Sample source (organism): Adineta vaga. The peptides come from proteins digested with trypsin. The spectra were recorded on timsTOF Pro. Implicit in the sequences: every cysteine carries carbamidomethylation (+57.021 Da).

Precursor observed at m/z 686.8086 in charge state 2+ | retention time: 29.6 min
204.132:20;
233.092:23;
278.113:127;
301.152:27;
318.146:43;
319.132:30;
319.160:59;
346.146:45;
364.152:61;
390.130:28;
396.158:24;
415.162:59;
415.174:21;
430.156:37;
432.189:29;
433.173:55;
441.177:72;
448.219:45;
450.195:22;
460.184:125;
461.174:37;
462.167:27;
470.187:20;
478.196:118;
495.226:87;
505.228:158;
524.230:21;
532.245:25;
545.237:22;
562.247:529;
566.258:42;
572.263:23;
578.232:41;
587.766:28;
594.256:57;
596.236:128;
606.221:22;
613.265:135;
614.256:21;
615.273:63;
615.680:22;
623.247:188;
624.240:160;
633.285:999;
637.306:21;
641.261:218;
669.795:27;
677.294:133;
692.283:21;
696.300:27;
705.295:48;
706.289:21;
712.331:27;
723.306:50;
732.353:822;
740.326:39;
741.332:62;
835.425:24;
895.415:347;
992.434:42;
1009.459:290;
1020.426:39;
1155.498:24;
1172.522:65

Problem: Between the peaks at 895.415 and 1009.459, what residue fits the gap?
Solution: The distance between the peaks is 114.044, which fits the residue mass of asparagine (N), 114.043.

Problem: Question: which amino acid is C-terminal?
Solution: Lysine, written K.

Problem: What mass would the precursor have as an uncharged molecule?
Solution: 1371.603 Da, which is the difference m/z − 1.00728 multiplied by 2.

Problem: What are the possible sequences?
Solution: {"EAYNYVAGGEDGK": "99%"}

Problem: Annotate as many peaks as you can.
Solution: y2 at 204.132, y3 at 319.160, y5 at 505.228, y6 at 562.247, y7 at 633.285, y8 at 732.353, y9 at 895.415, y9++ at 448.219, y10 at 1009.459, y11 at 1172.522, b3 at 364.152, b4 at 478.196, b5 at 641.261, b6 at 740.326, y3-H2O at 301.152, y7-H2O at 615.273, y10-NH3 at 992.434, y11-NH3 at 1155.498, b3-H2O at 346.146, b4-H2O at 460.184, b4-NH3 at 461.174, b5-H2O at 623.247, b5-NH3 at 624.240, b6-NH3 at 723.306, a5 at 613.265, a6 at 712.331, internal YN at 278.113, internal YNY at 441.177

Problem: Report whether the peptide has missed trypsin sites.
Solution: No.

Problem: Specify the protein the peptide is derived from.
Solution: Uncharacterized protein (EDS130_LOCUS26279, A0A814XMJ7, Adineta ricciae), residues 87 to 99; number of other genes with the same peptide: 4.